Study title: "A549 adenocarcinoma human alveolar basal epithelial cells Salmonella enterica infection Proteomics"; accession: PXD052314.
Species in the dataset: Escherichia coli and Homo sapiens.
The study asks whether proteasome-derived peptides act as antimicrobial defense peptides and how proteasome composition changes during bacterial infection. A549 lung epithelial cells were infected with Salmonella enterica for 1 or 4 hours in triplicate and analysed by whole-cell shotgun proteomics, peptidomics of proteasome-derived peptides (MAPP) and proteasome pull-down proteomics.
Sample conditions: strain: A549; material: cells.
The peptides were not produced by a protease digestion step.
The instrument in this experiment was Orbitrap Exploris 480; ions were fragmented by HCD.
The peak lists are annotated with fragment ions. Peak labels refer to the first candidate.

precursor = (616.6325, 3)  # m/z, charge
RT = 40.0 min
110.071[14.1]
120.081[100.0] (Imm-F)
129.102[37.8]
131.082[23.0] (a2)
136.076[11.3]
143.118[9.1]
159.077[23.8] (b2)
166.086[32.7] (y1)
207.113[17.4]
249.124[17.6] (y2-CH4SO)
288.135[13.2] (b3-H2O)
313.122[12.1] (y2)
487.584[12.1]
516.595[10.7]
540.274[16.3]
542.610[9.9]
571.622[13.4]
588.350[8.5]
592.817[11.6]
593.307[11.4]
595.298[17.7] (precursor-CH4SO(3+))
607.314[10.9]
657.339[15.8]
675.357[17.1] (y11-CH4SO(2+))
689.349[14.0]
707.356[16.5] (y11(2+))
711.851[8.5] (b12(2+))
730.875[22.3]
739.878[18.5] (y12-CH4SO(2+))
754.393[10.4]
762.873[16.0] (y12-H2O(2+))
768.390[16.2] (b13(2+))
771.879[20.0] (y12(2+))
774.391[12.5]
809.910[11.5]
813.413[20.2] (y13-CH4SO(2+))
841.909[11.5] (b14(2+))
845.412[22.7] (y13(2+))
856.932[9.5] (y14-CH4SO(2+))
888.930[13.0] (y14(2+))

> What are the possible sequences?
ASFETKESRKEELM[Oxidation]F
Estimated probability: 99%
Alternatives: nothing close

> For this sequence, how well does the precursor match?
Referenced to the computed m/z of 616.6330, the error is -0.8 ppm.